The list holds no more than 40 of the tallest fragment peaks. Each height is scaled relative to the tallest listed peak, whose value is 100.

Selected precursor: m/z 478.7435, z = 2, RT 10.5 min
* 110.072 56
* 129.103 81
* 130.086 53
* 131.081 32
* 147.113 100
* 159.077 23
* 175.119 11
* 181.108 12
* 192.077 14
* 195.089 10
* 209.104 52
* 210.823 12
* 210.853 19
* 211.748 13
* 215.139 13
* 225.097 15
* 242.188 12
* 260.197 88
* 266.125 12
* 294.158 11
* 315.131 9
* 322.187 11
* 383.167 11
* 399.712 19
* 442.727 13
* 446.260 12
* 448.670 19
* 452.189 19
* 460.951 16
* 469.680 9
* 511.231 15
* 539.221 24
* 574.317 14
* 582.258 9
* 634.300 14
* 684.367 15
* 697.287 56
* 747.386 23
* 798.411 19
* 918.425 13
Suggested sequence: SASHQADIK (almost certain, 99%)
PTMs: none; Precursor mass error: +0.1 ppm; Protein's organism: Homo sapiens; Neutral mass: 955.472 Da; Stretches of unproven order: S1-A2, S3-H4
Identified fragments: y1 at 147.113; y2 at 260.197; y4 at 446.260; y5 at 574.317; y7 at 798.411; y7^2 at 399.712; b2 at 159.077; b4 at 383.167; b5 at 511.231; b6 at 582.258; b7 at 697.287; y1-H2O at 129.103; y1-NH3 at 130.086; y2-H2O at 242.188; a2 at 131.081; internal SH at 225.097; internal HQ at 266.125; internal QAD at 315.131; internal HQAD at 452.189; immonium H at 110.072

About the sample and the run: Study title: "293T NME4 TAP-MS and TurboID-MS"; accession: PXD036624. The biological source of the sample is Homo sapiens. Recorded for this sample: strain: HEK293T; material: cells; treatment: bait: NME4. The enzyme used for digestion was trypsin. Acquired on Q Exactive HF with HCD.